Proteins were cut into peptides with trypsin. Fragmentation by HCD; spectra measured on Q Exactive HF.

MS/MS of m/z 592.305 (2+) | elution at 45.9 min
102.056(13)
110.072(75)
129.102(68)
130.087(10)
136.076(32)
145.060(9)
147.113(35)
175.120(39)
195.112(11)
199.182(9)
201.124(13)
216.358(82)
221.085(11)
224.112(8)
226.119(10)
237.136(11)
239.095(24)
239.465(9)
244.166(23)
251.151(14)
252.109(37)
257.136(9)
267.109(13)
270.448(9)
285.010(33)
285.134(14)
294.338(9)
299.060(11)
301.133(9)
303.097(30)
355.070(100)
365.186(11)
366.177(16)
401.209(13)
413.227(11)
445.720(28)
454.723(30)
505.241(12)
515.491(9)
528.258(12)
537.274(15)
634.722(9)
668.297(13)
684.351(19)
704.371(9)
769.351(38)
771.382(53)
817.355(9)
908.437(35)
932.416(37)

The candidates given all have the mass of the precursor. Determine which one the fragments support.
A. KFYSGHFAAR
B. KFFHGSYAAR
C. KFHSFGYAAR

C; KFHSFGYAAR.

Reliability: very high, 99%
Annotated peaks: 110.07 [immonium H] | 771.38 [y7] | 175.12 [y1] | 908.44 [y8] | 136.08 [immonium Y] | 454.72 [y8^2+] | 445.72 [y8-H2O^2+] | 684.35 [y6] | 537.27 [y5] | 528.26 [y9^2+] | 413.23 [b3]